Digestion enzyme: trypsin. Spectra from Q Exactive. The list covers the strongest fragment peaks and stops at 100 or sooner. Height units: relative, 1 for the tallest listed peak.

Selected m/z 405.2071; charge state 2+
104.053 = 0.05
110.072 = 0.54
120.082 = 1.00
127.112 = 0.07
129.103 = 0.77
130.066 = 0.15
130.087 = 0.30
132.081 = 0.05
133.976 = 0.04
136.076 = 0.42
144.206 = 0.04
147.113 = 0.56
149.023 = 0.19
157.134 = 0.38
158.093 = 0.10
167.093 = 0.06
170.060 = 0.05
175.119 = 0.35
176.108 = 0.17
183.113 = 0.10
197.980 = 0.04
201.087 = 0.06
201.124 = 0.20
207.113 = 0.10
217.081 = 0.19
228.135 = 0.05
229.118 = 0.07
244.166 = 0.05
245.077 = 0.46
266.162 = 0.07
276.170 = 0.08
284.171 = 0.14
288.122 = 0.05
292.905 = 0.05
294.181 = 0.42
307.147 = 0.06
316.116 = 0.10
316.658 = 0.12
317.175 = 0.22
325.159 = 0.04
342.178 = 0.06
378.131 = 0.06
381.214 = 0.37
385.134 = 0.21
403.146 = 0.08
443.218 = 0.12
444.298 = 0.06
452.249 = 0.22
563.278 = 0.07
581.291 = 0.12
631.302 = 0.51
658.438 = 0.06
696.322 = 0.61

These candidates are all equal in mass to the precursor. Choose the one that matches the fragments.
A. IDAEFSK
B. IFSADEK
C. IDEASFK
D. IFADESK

C; IDEASFK.

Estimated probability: 99%
Identified fragments: [(120.082, "immonium F"), (129.103, "y1-H2O"), (130.087, "y1-NH3"), (147.113, "y1"), (201.124, "a2"), (229.118, "b2"), (276.170, "y2-H2O"), (294.181, "y2"), (316.116, "internal DEA"), (381.214, "y3"), (403.146, "internal DEAS"), (452.249, "y4"), (563.278, "y5-H2O"), (581.291, "y5"), (696.322, "y6")]